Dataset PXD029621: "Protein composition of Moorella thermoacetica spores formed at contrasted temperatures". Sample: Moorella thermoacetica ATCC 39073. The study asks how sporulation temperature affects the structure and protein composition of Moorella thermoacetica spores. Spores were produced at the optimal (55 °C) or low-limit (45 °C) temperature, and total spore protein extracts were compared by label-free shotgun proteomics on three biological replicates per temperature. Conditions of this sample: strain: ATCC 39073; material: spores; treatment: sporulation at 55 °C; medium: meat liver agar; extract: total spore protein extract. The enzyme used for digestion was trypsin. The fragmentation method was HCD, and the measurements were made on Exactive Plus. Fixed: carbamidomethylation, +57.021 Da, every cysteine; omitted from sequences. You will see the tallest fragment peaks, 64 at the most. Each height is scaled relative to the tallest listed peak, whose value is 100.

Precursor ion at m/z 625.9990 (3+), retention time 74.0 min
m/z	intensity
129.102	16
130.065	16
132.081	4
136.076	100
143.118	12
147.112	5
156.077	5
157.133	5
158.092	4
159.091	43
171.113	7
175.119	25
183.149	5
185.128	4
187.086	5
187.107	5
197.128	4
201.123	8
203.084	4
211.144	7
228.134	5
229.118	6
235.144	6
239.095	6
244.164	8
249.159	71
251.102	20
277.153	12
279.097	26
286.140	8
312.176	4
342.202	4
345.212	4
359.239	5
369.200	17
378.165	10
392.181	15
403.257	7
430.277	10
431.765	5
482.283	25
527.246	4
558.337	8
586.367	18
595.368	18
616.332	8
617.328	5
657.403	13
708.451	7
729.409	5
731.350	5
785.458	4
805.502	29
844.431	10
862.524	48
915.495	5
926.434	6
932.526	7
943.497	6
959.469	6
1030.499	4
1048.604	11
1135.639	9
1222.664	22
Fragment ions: y1 +R (175.119), y2 +H (312.176), y3 +G (369.200), y4 +L (482.283), y5 +I (595.368), y6 +L (708.451), y7 +P (805.502), y7^2+ (403.257), y8 +G (862.524), y8^2+ (431.765), y9 +W (1048.604), y10 +S (1135.639), y11 +S (1222.664), b2 +YI (277.153), b3 +D (392.181), y1-NH3 (158.092), a2 (249.159), internal LG-CO (143.118), internal LG (171.113), internal PL-CO (183.149), internal VS (187.107), internal ID-CO (201.123), internal PL (211.144), internal ID (229.118), internal DY-CO (251.102), internal DY (279.097), internal DYV (378.165), immonium Y (136.076), immonium W (159.091)
Proposed peptides: {"YIDYVSSWGPLILGHR": "99%"}
Chemical formula: C89H130N22O23
Calculated mass: 1874.9679 Da
Precursor mass error: +3.9 ppm
Explained intensity: 71%
Backbone bonds with an ion: 13 of 15
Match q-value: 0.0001
Observed mass: 1874.975 Da
Order not fixed by the main ion series: Y1-I2, Y4-V5